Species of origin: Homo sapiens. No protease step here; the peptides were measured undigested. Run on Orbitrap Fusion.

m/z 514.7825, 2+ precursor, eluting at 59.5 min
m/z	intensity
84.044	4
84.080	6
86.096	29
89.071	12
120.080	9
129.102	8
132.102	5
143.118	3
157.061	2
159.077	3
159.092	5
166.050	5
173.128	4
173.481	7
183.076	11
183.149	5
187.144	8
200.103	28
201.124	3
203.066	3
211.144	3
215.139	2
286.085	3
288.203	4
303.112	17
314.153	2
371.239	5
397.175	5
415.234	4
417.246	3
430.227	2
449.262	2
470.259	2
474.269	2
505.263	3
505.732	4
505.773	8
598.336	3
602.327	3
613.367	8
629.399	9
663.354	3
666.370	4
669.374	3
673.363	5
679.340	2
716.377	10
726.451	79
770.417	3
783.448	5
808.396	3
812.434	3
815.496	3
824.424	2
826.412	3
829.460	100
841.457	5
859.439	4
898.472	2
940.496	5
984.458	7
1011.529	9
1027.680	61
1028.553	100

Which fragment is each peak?
- y1, 132.10
- y2, 288.20
- y3, 417.25
- y5, 629.40
- y6, 726.45
- y7, 829.46
- y7(2+), 415.23
- b2, 200.10
- b3, 303.11
- y7-NH3, 812.43
- y8-NH3, 940.50
- y8-H2O(2+), 470.26
- b2-NH3, 183.08
- b3-NH3, 286.09
- parent-H2O(2+), 505.77
- parent, 1028.55
- PI-CO internal, 183.15
- PI internal, 211.14
- CPI internal, 314.15
- immonium E-H2O, 84.04
- immonium L/I, 86.10

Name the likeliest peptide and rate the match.
AQCPIVERL
Assignment confidence: 0.99
Probably mixed in: GLWAQGREL (2+), giving y4 474.27, y5 602.33, y6 673.36, y7 859.44